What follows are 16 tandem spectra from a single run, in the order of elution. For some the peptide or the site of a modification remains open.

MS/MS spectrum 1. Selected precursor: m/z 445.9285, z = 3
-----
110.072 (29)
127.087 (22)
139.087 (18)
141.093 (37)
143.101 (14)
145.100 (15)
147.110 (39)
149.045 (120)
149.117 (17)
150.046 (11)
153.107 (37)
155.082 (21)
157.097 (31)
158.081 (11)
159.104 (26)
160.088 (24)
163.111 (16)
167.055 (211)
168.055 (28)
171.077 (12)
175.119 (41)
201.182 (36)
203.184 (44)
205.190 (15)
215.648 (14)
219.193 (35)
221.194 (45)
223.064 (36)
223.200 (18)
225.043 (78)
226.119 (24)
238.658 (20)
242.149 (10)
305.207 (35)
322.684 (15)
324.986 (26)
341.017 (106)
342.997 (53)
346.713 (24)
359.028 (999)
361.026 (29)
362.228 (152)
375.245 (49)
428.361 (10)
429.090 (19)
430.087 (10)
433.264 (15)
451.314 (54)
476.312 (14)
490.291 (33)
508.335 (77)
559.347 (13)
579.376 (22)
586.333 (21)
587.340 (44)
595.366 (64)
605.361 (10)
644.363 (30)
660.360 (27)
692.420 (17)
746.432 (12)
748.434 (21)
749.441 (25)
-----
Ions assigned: [(451.314, "y(1) +K[iTRAQ8plex]"), (508.335, "y(2) +G"), (595.366, "y(3) +S"), (692.420, "y(4) +P"), (346.713, "y(4)^2+"), (749.441, "y(5) +G"), (362.228, "b(1) +[iTRAQ8plex]-G"), (587.340, "b(3) +PQ"), (644.363, "b(4) +G"), (559.347, "a(3)"), (305.207, "tag ion")]
Best candidate: [iTRAQ8plex]-GPQGPSGK[iTRAQ8plex] (prob. 99%)
Intensity explained: 17%; Order not shown by the fragments: P2-Q3

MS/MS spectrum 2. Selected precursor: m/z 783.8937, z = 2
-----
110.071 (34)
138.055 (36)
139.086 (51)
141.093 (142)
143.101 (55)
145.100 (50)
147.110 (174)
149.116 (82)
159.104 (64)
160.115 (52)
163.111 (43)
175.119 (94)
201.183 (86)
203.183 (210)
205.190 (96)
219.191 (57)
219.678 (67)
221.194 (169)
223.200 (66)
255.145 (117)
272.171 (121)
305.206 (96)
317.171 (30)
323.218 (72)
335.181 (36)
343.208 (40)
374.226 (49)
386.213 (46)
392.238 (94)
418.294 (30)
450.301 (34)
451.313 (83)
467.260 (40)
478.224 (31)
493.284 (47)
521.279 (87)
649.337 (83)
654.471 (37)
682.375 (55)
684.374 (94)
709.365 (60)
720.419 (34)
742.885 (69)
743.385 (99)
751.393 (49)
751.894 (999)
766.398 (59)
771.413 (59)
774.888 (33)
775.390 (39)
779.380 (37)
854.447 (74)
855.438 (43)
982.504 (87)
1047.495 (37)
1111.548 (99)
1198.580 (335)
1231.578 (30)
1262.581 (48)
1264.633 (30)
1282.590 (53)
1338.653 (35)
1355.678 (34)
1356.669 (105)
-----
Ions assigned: [(175.119, "y(1) +R"), (272.171, "y(2) +P"), (343.208, "y(3) +A"), (684.374, "y(7)"), (771.413, "y(8) +S"), (386.213, "y(8)^2+"), (392.238, "b(1) +[iTRAQ8plex]-S"), (521.279, "b(2) +E"), (649.337, "b(3) +Q"), (255.145, "y(2)-NH3"), (854.447, "y(9)-CH4SO"), (982.504, "y(10)-CH4SO"), (1111.548, "y(11)-CH4SO"), (1047.495, "b(8)-CH4SO"), (493.284, "a(2)"), (751.894, "precursor-CH4SO^2+"), (774.888, "precursor-H2O^2+"), (775.390, "precursor-NH3^2+")]
Best candidate: [iTRAQ8plex]-SEQM[Oxidation]SGGNLAPR (prob. 99%)
Intensity explained: 41%; Source protein: Protein containing Polysaccharide lyase family 8, central (C7M84_023750, A0A423U2Y7); Protein positions: 38-49; Species: Penaeus vannamei; Order not shown by the fragments: G6-L9

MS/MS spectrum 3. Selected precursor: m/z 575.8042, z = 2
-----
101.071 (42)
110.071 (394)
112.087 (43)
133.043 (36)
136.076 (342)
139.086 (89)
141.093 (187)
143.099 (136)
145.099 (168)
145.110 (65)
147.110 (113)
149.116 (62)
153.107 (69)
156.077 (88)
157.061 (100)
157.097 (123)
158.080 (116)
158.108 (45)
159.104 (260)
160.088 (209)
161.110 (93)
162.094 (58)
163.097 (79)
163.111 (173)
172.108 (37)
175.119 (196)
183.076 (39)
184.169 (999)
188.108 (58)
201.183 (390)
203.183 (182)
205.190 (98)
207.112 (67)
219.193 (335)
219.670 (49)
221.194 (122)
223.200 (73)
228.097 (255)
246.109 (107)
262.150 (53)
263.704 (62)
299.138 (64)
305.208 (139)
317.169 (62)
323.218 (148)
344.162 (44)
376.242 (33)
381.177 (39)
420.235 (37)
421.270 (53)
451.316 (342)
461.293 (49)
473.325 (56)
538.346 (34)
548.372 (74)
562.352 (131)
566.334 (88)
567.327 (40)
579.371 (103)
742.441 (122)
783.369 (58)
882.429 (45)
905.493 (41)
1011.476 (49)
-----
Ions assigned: [(451.316, "y(1) +K[iTRAQ8plex]"), (579.371, "y(2) +Q"), (742.441, "y(3) +Y"), (905.493, "y(4) +Y"), (246.109, "b(3) +SSA"), (562.352, "y(2)-NH3"), (157.061, "b(2)-H2O"), (228.097, "b(3)-H2O"), (101.071, "immonium Q"), (136.076, "immonium Y")]
Best candidate: SSAYYQK[iTRAQ8plex] (prob. 95%)
Intensity explained: 20%; Source protein: VWFD domain-containing protein (C7M84_007464, A0A3R7PQM9); Protein positions: 158-164; Species: Penaeus vannamei; Order not shown by the fragments: S1-A3

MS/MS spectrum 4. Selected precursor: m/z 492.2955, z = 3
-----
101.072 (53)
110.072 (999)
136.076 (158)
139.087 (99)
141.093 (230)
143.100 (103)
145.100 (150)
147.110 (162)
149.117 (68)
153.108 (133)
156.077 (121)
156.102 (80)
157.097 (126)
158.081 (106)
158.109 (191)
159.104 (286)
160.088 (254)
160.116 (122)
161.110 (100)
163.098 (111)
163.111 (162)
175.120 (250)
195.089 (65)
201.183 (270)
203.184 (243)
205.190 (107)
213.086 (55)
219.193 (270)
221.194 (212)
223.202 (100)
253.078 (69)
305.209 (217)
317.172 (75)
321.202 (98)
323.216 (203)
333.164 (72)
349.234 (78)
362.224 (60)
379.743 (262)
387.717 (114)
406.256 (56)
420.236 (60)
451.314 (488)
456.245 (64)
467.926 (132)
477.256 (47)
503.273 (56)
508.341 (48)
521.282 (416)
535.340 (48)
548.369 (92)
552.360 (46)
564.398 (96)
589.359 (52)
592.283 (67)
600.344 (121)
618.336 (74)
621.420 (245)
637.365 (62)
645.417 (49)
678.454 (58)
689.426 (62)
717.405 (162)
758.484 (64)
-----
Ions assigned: [(451.314, "y(1) +K[iTRAQ8plex]"), (564.398, "y(2) +L"), (621.420, "y(3) +G"), (758.484, "y(4) +H"), (379.743, "y(4)^2+"), (406.256, "b(1) +[iTRAQ8plex]-T"), (521.282, "b(2) +D"), (618.336, "b(3) +P"), (717.405, "b(4) +V"), (456.245, "b(6)^2+ +HG"), (503.273, "b(2)-H2O"), (110.072, "immonium H"), (305.209, "tag ion")]
Best candidate: [iTRAQ8plex]-TDPVHGLK[iTRAQ8plex] (prob. 99%)
Intensity explained: 34%; Source protein: Alpha glucosidase (C7M84_014136, A0A423SUA5); Protein positions: 846-853; Species: Penaeus vannamei; Order not shown by the fragments: none

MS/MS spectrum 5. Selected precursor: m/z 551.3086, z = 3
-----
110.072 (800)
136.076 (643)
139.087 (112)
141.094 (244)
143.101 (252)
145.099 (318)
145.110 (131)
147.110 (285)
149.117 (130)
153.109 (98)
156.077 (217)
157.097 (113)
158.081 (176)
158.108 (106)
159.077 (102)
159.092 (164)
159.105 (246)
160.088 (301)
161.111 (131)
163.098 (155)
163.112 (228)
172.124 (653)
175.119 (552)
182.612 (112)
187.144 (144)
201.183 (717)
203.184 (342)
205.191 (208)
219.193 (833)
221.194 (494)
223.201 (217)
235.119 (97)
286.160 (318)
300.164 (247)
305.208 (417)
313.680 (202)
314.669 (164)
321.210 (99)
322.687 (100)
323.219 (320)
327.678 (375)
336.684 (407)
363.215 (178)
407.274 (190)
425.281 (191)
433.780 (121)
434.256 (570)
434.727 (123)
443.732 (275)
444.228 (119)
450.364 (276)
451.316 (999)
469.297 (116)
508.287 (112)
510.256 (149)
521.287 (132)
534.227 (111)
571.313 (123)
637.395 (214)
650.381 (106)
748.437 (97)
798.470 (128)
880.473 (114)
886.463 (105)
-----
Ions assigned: [(451.316, "y(1) +K[iTRAQ8plex]"), (637.395, "y(2) +W"), (880.473, "y(4) +DQ"), (434.256, "b(1) +[iTRAQ8plex]-E"), (571.313, "b(2) +H"), (286.160, "b(2)^2+"), (336.684, "b(3)^2+ +T"), (886.463, "b(5) +VD"), (443.732, "b(5)^2+"), (748.437, "y(3)-NH3"), (327.678, "b(3)-H2O^2+"), (434.727, "b(5)-H2O^2+"), (110.072, "immonium H"), (159.092, "immonium W")]
Best candidate: [iTRAQ8plex]-EHTVDQWK[iTRAQ8plex] selected as M+1 (prob. 99%)
Intensity explained: 28%; Source protein: Stress-activated protein kinase JNK (C7M84_009398, A0A423T6Z9); Protein positions: 267-274; Species: Penaeus vannamei; Order not shown by the fragments: none

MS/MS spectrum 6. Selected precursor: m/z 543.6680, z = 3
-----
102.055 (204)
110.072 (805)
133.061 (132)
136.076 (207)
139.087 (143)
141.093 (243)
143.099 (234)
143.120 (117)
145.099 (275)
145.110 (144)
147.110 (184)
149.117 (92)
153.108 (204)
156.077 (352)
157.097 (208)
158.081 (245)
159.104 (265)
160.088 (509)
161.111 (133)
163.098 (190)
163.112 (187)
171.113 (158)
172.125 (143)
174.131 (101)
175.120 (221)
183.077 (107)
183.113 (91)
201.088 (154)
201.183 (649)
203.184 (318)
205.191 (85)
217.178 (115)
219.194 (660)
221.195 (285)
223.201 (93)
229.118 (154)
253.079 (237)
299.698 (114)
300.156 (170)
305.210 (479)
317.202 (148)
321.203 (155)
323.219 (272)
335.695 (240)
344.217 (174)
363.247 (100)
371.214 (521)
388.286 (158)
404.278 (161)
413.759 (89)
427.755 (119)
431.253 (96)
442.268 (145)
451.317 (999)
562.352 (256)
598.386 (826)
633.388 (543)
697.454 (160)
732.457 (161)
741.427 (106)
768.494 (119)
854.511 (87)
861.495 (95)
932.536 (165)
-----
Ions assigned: [(451.317, "y(1) +K[iTRAQ8plex]"), (598.386, "y(2) +F"), (299.698, "y(2)^2+"), (697.454, "y(3) +V"), (768.494, "y(4) +A"), (562.352, "b(2) +K[iTRAQ8plex]E"), (633.388, "b(3) +A"), (317.202, "b(3)^2+"), (732.457, "b(4) +V"), (861.495, "b(5) +E"), (431.253, "b(5)^2+"), (932.536, "b(6) +A"), (300.156, "internal-EAV"), (102.055, "immonium E"), (305.210, "tag ion")]
Best candidate: K[iTRAQ8plex]EAVEAVFK[iTRAQ8plex] (prob. 90%)
Intensity explained: 30%; Source protein: Crustacean calcium-binding protein 23 (C7M84_003730, A0A3R7QTG8); Protein positions: 321-329; Species: Penaeus vannamei; Order not shown by the fragments: K1-E2

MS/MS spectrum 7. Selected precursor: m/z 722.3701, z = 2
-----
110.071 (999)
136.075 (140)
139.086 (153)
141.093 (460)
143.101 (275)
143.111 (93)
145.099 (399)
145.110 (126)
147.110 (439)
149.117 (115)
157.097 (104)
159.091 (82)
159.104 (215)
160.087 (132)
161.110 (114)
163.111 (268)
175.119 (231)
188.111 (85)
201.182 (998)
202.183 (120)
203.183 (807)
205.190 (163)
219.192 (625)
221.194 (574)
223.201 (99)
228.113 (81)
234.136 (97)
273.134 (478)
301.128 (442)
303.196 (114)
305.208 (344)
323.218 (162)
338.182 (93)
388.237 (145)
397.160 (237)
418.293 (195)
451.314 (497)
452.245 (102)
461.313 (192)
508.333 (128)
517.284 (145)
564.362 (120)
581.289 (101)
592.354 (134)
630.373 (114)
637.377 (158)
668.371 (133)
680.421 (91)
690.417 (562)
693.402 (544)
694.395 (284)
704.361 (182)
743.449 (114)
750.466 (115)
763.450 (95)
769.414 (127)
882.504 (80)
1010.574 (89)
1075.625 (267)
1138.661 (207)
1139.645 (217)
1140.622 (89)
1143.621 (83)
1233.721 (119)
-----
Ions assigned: [(451.314, "y(1) +K[iTRAQ8plex]"), (508.333, "y(2) +G"), (668.371, "y(3) +C[Carbamidomethyl]"), (769.414, "y(4) +T"), (882.504, "y(5) +L"), (1143.621, "y(7) +NF"), (301.128, "b(2) +HY"), (397.160, "b(3)-H2O"), (273.134, "a(2)"), (110.071, "immonium H"), (136.075, "immonium Y")]
Best candidate: HYNFLTC[Carbamidomethyl]GK[iTRAQ8plex] (prob. 90%)
Intensity explained: 22%; Source protein: Putative myosin heavy chain, non-muscle-like (C7M84_023302, A0A3R7MQU7); Protein positions: 27-35; Species: Penaeus vannamei; Order not shown by the fragments: H1-Y2, N3-F4

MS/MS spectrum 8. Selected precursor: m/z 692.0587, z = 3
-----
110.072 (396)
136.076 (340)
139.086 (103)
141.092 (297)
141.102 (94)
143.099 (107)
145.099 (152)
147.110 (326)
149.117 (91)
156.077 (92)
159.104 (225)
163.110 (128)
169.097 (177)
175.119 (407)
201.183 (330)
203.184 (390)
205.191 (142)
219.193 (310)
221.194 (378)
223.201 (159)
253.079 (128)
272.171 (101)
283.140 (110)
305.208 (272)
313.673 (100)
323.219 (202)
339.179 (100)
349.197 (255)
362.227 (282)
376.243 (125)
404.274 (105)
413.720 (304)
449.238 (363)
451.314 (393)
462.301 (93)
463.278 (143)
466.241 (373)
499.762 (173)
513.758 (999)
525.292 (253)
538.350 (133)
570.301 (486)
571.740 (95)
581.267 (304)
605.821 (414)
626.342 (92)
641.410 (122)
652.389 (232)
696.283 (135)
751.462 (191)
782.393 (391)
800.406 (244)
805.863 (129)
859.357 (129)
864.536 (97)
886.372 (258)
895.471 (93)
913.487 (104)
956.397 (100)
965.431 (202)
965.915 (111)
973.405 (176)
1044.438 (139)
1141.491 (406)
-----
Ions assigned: [(451.314, "y(1) +K[iTRAQ8plex]"), (538.350, "y(2) +S"), (652.389, "y(3) +N"), (751.462, "y(4) +V"), (864.536, "y(5) +L"), (463.278, "b(2) +[iTRAQ8plex]-SA"), (349.197, "b(4)^2+ +PH"), (413.720, "b(5)^2+ +E"), (449.238, "b(6)^2+ +A"), (513.758, "b(7)^2+ +E"), (570.301, "b(8)^2+ +L"), (605.821, "b(9)^2+ +A"), (110.072, "immonium H")]
Best candidate: [iTRAQ8plex]-SAPHEAELALVNSK[iTRAQ8plex] (prob. 99%)
Intensity explained: 31%; Source protein: phospholipase D (C7M84_008512, A0A3R7PIK3); Protein positions: 108-121; Species: Penaeus vannamei; Order not shown by the fragments: S1-A2, P3-H4

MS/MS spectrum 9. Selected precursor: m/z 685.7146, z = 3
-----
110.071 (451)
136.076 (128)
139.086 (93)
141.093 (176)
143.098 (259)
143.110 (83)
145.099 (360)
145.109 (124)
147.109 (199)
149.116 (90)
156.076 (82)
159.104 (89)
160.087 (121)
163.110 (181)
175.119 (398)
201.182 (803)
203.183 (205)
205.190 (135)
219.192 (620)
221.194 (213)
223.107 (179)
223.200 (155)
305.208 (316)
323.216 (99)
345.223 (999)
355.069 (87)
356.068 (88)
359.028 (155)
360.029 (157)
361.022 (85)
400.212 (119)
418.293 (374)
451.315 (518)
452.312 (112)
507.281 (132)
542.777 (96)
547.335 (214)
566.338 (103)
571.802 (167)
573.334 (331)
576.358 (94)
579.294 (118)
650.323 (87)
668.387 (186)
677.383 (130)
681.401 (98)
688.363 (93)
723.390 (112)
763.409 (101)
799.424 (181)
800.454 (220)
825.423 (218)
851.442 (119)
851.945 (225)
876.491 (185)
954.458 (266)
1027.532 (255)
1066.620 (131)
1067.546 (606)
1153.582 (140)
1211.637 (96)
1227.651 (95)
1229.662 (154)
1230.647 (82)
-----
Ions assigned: [(451.315, "y(1) +K[iTRAQ8plex]"), (566.338, "y(2) +D"), (800.454, "y(4) +PH"), (763.409, "b(4)"), (876.491, "b(5) +L"), (507.281, "b(6)^2+ +H"), (571.802, "b(7)^2+ +E"), (110.071, "immonium H")]
Best candidate: [iTRAQ8plex]-TEEVLHELPHDK[iTRAQ8plex] (prob. 75%)

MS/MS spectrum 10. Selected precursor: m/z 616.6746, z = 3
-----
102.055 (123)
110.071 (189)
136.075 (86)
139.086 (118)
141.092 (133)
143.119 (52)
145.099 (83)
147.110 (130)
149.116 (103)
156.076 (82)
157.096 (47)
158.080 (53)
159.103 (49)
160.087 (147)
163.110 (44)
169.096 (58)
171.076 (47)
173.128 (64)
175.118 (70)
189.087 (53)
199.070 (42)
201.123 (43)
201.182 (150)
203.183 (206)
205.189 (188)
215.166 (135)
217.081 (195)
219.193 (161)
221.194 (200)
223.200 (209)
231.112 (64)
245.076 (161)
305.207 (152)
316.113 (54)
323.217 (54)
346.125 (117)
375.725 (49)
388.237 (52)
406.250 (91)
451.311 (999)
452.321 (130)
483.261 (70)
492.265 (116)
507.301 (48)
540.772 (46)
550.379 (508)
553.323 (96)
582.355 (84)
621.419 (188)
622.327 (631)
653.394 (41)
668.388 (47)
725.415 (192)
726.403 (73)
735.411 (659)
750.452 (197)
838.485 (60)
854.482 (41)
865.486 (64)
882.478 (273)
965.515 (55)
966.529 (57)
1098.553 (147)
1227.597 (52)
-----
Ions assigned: [(451.311, "y(1) +K[iTRAQ8plex]"), (550.379, "y(2) +V"), (621.419, "y(3) +A"), (750.452, "y(4) +E"), (865.486, "y(5) +D"), (966.529, "y(6) +T"), (406.250, "b(1) +[iTRAQ8plex]-T"), (507.301, "b(2) +T"), (622.327, "b(3) +D"), (735.411, "b(4) +L"), (882.478, "b(5) +F"), (1098.553, "b(7) +TD"), (1227.597, "b(8) +E"), (965.515, "b(6)-H2O"), (854.482, "a(5)"), (189.087, "internal-TD-CO"), (199.070, "internal-TD-H2O"), (217.081, "internal-TD"), (245.076, "internal-DE"), (316.113, "internal-DEA"), (102.055, "immonium E"), (305.207, "tag ion")]
Best candidate: [iTRAQ8plex]-TTDLFTDEAVK[iTRAQ8plex] (prob. 99%)
Intensity explained: 54%; Source protein: Putative arylsulfatase B (C7M84_019351, A0A3R7LZ14); Protein positions: 185-195; Species: Penaeus vannamei; Order not shown by the fragments: none

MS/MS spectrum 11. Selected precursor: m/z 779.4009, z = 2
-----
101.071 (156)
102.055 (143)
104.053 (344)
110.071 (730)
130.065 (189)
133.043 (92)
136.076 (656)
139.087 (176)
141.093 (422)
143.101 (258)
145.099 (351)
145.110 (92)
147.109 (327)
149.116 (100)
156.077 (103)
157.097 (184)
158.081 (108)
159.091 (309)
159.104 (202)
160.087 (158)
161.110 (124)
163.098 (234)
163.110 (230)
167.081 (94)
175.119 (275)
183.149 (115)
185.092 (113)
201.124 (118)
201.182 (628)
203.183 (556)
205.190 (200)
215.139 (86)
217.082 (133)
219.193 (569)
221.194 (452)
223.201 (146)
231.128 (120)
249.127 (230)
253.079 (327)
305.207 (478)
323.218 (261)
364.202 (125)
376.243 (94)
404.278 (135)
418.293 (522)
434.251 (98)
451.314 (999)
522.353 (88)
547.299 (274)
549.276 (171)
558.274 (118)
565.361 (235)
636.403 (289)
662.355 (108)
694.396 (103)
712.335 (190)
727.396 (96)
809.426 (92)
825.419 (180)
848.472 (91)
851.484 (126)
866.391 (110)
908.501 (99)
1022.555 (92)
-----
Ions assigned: [(249.127, "y(2) +MV"), (418.293, "b(1) +[iTRAQ8plex]-L"), (565.361, "b(2) +F"), (636.403, "b(3) +A"), (851.484, "b(5) +SQ"), (908.501, "b(6) +G"), (1022.555, "b(7) +N"), (101.071, "immonium Q"), (102.055, "immonium E"), (104.053, "immonium M")]
Best candidate: [iTRAQ8plex]-LFASQGNASEMV (prob. 75%)

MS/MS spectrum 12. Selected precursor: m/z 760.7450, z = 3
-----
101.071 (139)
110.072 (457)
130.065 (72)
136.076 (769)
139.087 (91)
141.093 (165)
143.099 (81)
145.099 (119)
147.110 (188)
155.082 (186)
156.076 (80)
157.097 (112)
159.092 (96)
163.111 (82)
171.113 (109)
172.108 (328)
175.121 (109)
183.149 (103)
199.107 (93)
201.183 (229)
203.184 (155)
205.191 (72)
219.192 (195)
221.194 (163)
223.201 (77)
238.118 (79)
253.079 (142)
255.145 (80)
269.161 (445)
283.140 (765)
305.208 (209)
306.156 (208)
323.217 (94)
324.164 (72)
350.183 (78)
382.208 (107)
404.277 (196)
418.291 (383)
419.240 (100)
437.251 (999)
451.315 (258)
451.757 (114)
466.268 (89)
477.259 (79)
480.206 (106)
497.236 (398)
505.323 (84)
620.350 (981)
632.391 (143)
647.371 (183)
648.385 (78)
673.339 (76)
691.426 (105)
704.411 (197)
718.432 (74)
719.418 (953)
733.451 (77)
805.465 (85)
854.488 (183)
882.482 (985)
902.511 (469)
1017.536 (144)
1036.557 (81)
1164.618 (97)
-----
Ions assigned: [(269.161, "y(2) +HI"), (437.251, "y(4) +PA"), (704.411, "y(7) +GPI"), (805.465, "y(8) +T"), (902.511, "y(9) +P"), (451.757, "y(9)^2+"), (1017.536, "y(10) +D"), (418.291, "b(1) +[iTRAQ8plex]-L"), (505.323, "b(2) +S"), (620.350, "b(3) +D"), (719.418, "b(4) +V"), (882.482, "b(5) +Y"), (1036.557, "b(7) +PG"), (1164.618, "b(8) +Q"), (419.240, "y(4)-H2O"), (691.426, "a(4)"), (854.488, "a(5)"), (155.082, "internal-PG"), (171.113, "internal-PT-CO"), (199.107, "internal-PT"), (283.140, "internal-PGQ"), (306.156, "internal-PAH"), (382.208, "internal-PGQV"), (466.268, "internal-PTGPI"), (497.236, "internal-PGQVD"), (101.071, "immonium Q"), (110.072, "immonium H"), (136.076, "immonium Y")]
Best candidate: [iTRAQ8plex]-LSDVYPGQVDPTGPIPAHI (prob. 99%)
Intensity explained: 68%; Source protein: Angiotensin-converting enzyme (C7M84_002895, A0A3R7PPB7); Protein positions: 213-231; Species: Penaeus vannamei; Order not shown by the fragments: P6-G7, G13-I15, P16-A17, H18-I19

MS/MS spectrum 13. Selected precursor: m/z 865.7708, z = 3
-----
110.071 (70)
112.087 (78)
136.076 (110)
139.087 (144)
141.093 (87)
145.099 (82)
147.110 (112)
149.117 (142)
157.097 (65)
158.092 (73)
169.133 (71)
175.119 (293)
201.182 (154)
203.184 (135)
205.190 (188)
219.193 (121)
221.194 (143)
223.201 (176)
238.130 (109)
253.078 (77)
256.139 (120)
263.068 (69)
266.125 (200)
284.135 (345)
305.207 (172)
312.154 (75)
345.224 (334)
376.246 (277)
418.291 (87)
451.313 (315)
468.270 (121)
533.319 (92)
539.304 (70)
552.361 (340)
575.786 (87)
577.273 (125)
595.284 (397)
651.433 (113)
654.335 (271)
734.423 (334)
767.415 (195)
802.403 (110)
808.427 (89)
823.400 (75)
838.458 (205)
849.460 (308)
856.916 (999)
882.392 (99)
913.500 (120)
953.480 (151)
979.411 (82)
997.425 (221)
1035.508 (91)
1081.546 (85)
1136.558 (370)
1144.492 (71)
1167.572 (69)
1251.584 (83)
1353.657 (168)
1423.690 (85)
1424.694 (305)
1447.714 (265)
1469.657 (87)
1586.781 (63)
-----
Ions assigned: [(451.313, "y(1) +K[iTRAQ8plex]"), (552.361, "y(2) +T"), (651.433, "y(3) +V"), (913.500, "y(5) +DM[Oxidation]"), (468.270, "b(1) +[iTRAQ8plex]-Y"), (539.304, "b(2) +A"), (654.335, "b(3) +D"), (767.415, "b(4) +I"), (838.458, "b(5) +A"), (953.480, "b(6) +D"), (1081.546, "b(7) +Q"), (1469.657, "b(11)"), (136.076, "immonium Y")]
Best candidate: [iTRAQ8plex]-YADIADQSADDLVDM[Oxidation]VTK[iTRAQ8plex] selected as M+1 (prob. 99%)
Intensity explained: 20%; Source protein: Spz1 (G5CJW3); Protein positions: 92-109; Species: Penaeus vannamei; Order not shown by the fragments: S8-D11, L12-V13, D14-M15

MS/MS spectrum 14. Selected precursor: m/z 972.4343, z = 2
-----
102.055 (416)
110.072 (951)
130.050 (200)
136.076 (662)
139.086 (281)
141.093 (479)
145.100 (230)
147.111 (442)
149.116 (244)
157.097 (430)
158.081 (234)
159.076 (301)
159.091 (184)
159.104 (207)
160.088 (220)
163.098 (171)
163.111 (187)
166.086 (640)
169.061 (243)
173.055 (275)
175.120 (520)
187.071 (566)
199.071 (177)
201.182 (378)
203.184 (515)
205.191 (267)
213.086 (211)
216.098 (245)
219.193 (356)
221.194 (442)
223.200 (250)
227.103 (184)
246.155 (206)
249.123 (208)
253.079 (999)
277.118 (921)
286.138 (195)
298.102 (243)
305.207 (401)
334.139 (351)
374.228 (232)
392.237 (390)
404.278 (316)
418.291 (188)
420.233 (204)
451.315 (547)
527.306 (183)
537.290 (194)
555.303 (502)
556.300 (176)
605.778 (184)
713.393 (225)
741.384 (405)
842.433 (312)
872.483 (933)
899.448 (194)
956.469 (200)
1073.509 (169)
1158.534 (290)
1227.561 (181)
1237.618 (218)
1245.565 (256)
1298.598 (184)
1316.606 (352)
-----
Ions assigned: [(166.086, "y(1) +F"), (392.237, "b(1) +[iTRAQ8plex]-S"), (555.303, "b(2) +Y"), (741.384, "b(3) +W"), (842.433, "b(4) +T"), (899.448, "b(5) +G"), (956.469, "b(6) +G"), (1158.534, "b(8) +SD"), (1245.565, "b(9) +S"), (1316.606, "b(10) +A"), (277.118, "y(2)-H2O"), (334.139, "y(3)-H2O"), (537.290, "b(2)-H2O"), (1227.561, "b(9)-H2O"), (1298.598, "b(10)-H2O"), (527.306, "a(2)"), (713.393, "a(3)"), (216.098, "internal-TGG"), (102.055, "immonium E"), (136.076, "immonium Y"), (159.091, "immonium W")]
Best candidate: [iTRAQ8plex]-SYWTGGSDSAFEGEF (prob. 99%)
Intensity explained: 34%; Source protein: CTL5 (A0A5Q0TK86); Protein positions: 94-108; Species: Penaeus vannamei; Order not shown by the fragments: S7-D8, F11-E14

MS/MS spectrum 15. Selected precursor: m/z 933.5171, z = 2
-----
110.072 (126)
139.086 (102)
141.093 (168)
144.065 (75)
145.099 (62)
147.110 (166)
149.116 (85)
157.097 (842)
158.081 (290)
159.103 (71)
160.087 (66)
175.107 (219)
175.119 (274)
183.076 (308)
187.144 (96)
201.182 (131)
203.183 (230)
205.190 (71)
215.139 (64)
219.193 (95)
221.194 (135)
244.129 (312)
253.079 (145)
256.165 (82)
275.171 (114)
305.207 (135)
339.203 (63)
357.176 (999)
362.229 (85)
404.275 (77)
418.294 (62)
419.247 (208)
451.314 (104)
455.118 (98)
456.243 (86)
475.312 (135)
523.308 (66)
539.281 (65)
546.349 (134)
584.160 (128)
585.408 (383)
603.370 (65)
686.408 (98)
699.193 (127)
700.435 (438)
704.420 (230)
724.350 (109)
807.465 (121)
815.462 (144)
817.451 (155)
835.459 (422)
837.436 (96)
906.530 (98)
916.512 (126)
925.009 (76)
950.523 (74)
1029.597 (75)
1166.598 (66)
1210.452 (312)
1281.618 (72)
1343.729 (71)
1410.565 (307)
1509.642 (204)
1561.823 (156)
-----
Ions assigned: [(175.119, "y(1) +R"), (700.435, "y(6)"), (815.462, "y(7) +D"), (418.294, "b(1) +[iTRAQ8plex]-L"), (475.312, "b(2) +G"), (603.370, "b(3) +Q"), (1166.598, "b(7)"), (1561.823, "b(11)-NH3"), (925.009, "precursor-NH3^2+")]
Best candidate: [iTRAQ8plex]-LGQRYEDAVELIR (prob. 65%)

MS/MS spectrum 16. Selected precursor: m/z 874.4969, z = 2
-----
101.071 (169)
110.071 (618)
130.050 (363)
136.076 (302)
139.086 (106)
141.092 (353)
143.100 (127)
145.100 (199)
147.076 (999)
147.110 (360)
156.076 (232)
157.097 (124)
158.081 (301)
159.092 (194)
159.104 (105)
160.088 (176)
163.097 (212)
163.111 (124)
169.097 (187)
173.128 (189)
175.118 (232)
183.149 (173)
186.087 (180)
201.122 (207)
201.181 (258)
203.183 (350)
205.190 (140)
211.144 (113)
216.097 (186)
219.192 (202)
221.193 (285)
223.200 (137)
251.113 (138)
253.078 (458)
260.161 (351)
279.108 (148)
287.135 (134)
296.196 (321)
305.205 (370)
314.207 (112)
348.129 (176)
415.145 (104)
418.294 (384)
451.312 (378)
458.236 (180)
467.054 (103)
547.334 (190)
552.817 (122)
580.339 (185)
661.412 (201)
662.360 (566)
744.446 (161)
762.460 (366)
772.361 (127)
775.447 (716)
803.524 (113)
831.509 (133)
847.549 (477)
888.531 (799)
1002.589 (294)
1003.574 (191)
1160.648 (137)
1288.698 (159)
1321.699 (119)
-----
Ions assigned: [(147.076, "y(1) +Q"), (260.161, "y(2) +L"), (418.294, "b(1) +[iTRAQ8plex]-L"), (547.334, "b(2) +E"), (662.360, "b(3) +D"), (775.447, "b(4) +L"), (888.531, "b(5) +I"), (1002.589, "b(6) +N"), (1160.648, "b(8) +TG"), (1288.698, "b(9) +Q"), (130.050, "y(1)-NH3"), (287.135, "internal-TGQ"), (296.196, "internal-LSL-H2O"), (314.207, "internal-LSL"), (101.071, "immonium Q")]
Best candidate: [iTRAQ8plex]-LEDLINTGQLSLQ (prob. 99%)
Intensity explained: 35%; Source protein: ATP-dependent RNA helicase (C7M84_007041, A0A3R7M6N7); Protein positions: 290-302; Species: Penaeus vannamei; Order not shown by the fragments: T7-G8, L10-S11

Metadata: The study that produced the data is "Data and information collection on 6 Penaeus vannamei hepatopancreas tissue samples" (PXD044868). The sample originates from Penaeus vannamei. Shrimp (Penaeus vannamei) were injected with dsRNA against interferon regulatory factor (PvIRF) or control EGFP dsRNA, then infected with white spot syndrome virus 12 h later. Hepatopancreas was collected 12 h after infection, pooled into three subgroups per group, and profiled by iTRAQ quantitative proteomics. Conditions of this sample: material: hepatopancreas; treatment: white spot syndrome virus infection; time: 12 h post infection. The proteins underwent trypsin digestion. The peptides were measured on Q Exactive HF.